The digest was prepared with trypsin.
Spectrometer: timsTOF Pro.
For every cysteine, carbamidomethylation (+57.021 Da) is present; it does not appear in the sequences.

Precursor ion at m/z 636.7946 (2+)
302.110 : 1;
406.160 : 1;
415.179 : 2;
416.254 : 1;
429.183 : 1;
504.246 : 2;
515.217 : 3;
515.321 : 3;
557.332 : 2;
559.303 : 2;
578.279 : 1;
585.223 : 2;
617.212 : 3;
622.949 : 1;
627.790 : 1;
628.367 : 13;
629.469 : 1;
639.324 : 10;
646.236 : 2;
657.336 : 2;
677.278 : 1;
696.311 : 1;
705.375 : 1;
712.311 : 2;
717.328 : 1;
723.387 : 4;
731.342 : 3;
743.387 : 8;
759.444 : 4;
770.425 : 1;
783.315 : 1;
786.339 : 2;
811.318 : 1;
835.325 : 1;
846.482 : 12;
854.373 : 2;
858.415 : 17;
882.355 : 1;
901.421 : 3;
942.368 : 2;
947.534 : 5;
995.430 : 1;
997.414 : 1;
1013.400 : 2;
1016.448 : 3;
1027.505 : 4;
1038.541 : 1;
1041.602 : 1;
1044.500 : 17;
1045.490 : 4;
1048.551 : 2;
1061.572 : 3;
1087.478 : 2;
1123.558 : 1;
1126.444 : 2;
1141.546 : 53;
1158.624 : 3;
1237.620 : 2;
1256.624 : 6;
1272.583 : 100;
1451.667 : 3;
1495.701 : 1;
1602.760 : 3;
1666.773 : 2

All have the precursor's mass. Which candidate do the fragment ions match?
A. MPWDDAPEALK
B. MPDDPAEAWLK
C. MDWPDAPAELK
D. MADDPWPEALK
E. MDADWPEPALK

A (MPWDDAPEALK).

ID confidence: 99%
Marked peaks:
415.18 → b3
557.33 → y5
627.79 → p-H2O(2+)
628.37 → y6
743.39 → y7
858.42 → y8
942.37 → b8
1013.40 → b9
1044.50 → y9
1123.56 → y10-H2O
1141.55 → y10
1272.58 → p